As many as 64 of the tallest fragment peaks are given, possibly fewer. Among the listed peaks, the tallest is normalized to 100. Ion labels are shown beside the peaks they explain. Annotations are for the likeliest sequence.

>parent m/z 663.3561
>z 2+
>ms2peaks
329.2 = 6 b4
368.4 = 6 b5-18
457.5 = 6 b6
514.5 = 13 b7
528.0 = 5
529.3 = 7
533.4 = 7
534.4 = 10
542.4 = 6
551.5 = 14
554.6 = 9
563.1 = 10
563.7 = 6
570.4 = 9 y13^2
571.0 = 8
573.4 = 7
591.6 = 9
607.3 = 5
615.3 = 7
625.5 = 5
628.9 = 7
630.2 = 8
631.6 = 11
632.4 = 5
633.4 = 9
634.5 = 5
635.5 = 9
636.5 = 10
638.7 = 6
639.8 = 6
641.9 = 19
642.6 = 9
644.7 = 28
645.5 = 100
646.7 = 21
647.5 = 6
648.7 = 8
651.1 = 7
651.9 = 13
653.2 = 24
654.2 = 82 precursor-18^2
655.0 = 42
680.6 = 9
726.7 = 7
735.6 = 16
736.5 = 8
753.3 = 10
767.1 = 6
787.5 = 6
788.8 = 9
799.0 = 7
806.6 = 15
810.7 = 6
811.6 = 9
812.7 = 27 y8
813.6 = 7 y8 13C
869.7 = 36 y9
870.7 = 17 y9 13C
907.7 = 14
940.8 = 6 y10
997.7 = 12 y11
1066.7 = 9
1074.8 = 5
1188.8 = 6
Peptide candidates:
1. SVAAGAGPADPTLAK, almost certain
Mods: none; Molecular formula: C57H96N16O20; Monoisotopic mass: 1324.6987 Da; Precursor error: -0.8 ppm; Cleavages seen: 5 of 14; Precursor neutral mass: 1324.698 Da

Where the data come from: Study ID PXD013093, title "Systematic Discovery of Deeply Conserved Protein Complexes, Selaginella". The material is from Selaginella moellendorffii. Sample details: run type: fraction series; material: green tissue; extract: native protein extract, size exclusion chromatography; fraction: SEC fraction 05. Proteins were digested with trypsin. Measured on Orbitrap Fusion Lumos. Fragment m/z values are accurate only to about 0.5.